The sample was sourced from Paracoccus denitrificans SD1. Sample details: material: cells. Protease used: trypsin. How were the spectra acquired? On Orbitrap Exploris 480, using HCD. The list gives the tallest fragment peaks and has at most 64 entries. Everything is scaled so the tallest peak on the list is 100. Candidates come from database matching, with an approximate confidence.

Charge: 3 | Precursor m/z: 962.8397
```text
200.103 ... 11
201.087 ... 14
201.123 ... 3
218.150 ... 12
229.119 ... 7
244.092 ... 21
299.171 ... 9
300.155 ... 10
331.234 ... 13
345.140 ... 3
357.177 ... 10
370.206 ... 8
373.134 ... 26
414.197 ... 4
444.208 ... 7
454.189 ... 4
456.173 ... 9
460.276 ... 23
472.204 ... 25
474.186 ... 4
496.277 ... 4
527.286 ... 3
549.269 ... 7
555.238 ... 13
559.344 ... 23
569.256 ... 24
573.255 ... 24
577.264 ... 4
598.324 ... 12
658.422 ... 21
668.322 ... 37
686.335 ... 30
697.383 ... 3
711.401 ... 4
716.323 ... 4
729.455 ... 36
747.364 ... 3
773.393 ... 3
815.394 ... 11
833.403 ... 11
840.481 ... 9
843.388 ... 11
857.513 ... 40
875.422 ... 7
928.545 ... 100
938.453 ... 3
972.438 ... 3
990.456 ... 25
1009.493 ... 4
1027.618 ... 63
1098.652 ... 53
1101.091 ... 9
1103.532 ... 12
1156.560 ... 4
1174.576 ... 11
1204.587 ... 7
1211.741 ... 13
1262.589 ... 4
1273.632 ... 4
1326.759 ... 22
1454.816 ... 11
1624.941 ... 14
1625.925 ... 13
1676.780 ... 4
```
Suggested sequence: GDAEVTIFDGTGVGLQDLAVAQAVVELAK - almost certain, 99%
Chemical formula: C127H208N32O44; Theoretical neutral mass: 2885.5022 Da; Mass error: -1.7 ppm; Explained intensity: 80%; Protein match: Iminosuccinate reductase (bhcD, A1B8Z0); Protein positions: 282-310; Residues whose order the peaks leave open: G1-A3, D9-V13, G14-L15, A28-K29
Ions assigned: 218.150 [y2] | 331.234 [y3] | 460.276 [y4] | 559.344 [y5] | 658.422 [y6] | 729.455 [y7] | 857.513 [y8] | 928.545 [y9] | 1027.618 [y10] | 1098.652 [y11] | 1211.741 [y12] | 1326.759 [y13] | 1454.816 [y14] | 1624.941 [y16] | 1101.091 [y22++] | 244.092 [b3] | 373.134 [b4] | 472.204 [b5] | 573.255 [b6] | 686.335 [b7] | 833.403 [b8] | 1262.589 [b13] | 201.123 [y2-NH3] | 840.481 [y8-NH3] | 454.189 [b5-H2O] | 555.238 [b6-H2O] | 668.322 [b7-H2O] | 815.394 [b8-H2O] | 345.140 [a4] | 444.208 [a5] | 200.103 [AQ internal] | 201.087 [AE internal] | 229.119 [EV internal] | 299.171 [GLQ internal] | 300.155 [AEV internal] | 357.177 [LQD internal] | 370.206 [AVAQ internal] | 414.197 [GLQD internal]